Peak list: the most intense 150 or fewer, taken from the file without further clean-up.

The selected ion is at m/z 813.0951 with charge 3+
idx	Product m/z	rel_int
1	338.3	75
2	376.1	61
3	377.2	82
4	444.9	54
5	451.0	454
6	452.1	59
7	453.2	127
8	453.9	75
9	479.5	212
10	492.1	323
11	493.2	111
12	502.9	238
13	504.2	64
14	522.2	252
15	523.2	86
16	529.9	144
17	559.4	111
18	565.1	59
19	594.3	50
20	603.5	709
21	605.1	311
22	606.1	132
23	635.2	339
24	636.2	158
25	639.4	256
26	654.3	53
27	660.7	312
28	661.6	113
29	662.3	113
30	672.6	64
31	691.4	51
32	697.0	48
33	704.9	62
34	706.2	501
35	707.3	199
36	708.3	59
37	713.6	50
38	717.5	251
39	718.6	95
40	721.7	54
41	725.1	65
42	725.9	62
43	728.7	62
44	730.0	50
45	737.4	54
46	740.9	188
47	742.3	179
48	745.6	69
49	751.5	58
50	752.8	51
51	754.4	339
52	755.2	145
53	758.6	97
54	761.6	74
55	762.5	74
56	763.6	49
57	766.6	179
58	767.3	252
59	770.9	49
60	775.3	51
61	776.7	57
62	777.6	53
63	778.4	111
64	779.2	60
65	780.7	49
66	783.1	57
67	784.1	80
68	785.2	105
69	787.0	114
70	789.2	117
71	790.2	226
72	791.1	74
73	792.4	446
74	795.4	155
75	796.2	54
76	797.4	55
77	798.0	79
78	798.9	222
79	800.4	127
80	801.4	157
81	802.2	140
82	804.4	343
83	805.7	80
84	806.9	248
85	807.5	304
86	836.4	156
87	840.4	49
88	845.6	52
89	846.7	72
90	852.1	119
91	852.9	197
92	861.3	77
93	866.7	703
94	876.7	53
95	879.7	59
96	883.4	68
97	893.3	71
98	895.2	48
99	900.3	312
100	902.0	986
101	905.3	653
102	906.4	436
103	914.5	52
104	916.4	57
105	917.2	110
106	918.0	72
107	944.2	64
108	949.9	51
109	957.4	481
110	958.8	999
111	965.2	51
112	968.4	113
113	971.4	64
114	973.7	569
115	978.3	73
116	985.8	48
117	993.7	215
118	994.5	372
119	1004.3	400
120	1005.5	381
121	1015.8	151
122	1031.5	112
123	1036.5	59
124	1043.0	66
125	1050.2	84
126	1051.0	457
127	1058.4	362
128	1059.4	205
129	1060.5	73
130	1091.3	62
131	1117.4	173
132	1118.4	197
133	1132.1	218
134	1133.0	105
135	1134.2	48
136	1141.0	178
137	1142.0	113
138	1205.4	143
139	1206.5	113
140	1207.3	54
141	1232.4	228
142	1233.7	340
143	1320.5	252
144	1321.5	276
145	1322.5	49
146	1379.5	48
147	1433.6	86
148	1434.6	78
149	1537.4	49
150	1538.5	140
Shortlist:
#1 [+229.1629]-FDLGQDVIDFTGH[+57.0215]ALALYR [90%]
Formula: C109[13C]4H170N27[15N]O32
Bonds covered: 18 of 18
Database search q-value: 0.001
From protein: Rab GDP dissociation inhibitor alpha (Gdi1, P50396)
Location: 175-193
Organism: Mus musculus
Fragment matches: 377.2 b1, 451.0 y3, 452.1 y3 iso1, 492.1 b2, 493.2 b2 iso1, 522.2 y4, 523.2 y4 iso1, 529.9 y9^2, 603.5 y10^2, 605.1 b3, 606.1 b3 iso1, 635.2 y5, 636.2 y5 iso1, 660.7 y11^2, 662.3 b4, 706.2 y6, 707.3 y6 iso1, 717.5 y12^2, 740.9 b11^2, 766.6 y13^2, 790.2 b5, 791.1 b5 iso1, 806.9 prec-18^3, 866.7 b13^2, 900.3 y7, 902.0 b14^2, 905.3 b6, 906.4 b6 iso1, 957.4 y8, 958.8 b15^2, 973.7 y17^2, 994.5 b16^2, 1004.3 b7, 1051.0 b17^2, 1058.4 y9, 1059.4 y9 iso1, 1117.4 b8, 1132.1 b18^2, 1205.4 y10, 1206.5 y10 iso1, 1232.4 b9, 1320.5 y11, 1379.5 b10, 1433.6 y12, 1434.6 y12 iso1

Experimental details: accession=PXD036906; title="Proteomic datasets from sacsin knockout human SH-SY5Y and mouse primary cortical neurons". Sample source (organism): Mus musculus. The digesting enzyme was trypsin. Precursor fragmentation: CID. Fragment masses are of low resolution, good to about 0.5 m/z.